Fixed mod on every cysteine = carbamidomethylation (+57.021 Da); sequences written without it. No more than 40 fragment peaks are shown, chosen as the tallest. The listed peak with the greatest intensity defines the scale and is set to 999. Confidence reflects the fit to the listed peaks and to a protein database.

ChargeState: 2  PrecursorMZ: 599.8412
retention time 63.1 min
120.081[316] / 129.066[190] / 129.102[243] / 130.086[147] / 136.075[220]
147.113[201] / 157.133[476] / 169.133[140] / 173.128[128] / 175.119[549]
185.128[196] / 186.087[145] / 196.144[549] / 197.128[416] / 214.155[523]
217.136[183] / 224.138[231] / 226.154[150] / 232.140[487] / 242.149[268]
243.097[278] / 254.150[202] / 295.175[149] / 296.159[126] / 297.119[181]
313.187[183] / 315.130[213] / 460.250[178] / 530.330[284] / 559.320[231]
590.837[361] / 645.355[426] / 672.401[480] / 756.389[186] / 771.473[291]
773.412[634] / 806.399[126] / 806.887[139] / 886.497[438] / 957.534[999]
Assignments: LA-CO internal (157.13); y1 (175.12); LA internal (185.13); a2 (214.16); b2-H2O (224.14); b2 (242.15); b3-H2O (295.18); b3-NH3 (296.16); b3 (313.19); y4 (530.33); parent-H2O++ (590.84); y5 (645.36); y6-NH3 (756.39); y6 (773.41); y7 (886.50); y8 (957.53)
Assignment: QLALQDELLR (very strong)
Modifications: none; Source protein: Thyroid hormone receptor interactor 11 (Trip11, B2RY51); Protein positions: 114-123; Protein's organism: Mus musculus; Measured neutral mass: 1197.668 Da; Stretches of unproven order: Q1-L2, E7-L9

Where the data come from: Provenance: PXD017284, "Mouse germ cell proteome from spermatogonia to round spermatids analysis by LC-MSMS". Source organism: Mus musculus. Sample conditions: material: male germ cells; time: round spermatids; fraction: fraction 1. The proteins had been digested by trypsin. Acquired on Q Exactive HF with HCD.